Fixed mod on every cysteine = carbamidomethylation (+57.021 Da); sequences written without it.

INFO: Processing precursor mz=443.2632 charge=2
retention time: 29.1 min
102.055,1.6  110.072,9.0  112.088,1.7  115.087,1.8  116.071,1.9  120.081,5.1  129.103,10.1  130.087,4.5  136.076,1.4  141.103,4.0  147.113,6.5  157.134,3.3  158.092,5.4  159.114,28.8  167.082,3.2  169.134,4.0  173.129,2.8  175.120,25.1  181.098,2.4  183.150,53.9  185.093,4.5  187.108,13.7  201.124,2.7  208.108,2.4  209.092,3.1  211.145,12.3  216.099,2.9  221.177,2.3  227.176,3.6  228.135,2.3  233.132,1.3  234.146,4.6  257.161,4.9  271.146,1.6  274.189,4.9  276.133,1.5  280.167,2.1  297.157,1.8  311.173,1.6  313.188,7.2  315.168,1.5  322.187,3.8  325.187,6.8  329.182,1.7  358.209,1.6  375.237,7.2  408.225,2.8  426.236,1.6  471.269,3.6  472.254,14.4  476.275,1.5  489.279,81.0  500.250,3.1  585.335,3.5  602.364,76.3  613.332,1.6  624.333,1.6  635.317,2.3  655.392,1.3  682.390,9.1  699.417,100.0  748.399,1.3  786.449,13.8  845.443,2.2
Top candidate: VSPLNTVR (prob. 0.99)
Mods: none; Formula: C38H68N12O12; Mass error: +4.4 ppm; Bond coverage: 7 of 7; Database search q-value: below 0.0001; Observed mass: 884.512 Da
Fragment matches: immonium R-NH3 at 112.09, y1-NH3 at 158.09, a2 at 159.11, internal SP-H2O at 167.08, internal TV-CO at 173.13, y1 at 175.12, internal PL-CO at 183.15, internal SP at 185.09, b2 at 187.11, internal TV at 201.12, internal PL at 211.15, internal NT at 216.10, internal LN at 228.14, y2-NH3 at 257.16, y2 at 274.19, internal NTV-H2O at 297.16, internal LNT-H2O at 311.17, internal NTV at 315.17, internal PLN at 325.19, internal LNT at 329.18, y3-NH3 at 358.21, y3 at 375.24, internal PLNT at 426.24, y4-H2O at 471.27, y4-NH3 at 472.25, y4 at 489.28, y5-NH3 at 585.34, y5 at 602.36, y6-NH3 at 682.39, y6 at 699.42, y7 at 786.45

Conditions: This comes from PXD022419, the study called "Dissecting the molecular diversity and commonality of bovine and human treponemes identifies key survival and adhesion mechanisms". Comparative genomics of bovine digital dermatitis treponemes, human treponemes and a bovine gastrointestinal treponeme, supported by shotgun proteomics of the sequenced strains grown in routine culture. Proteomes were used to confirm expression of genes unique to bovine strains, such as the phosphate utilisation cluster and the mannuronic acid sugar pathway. Recorded for this sample: material: cell pellet. Enzyme: trypsin. Data were collected on Q Exactive.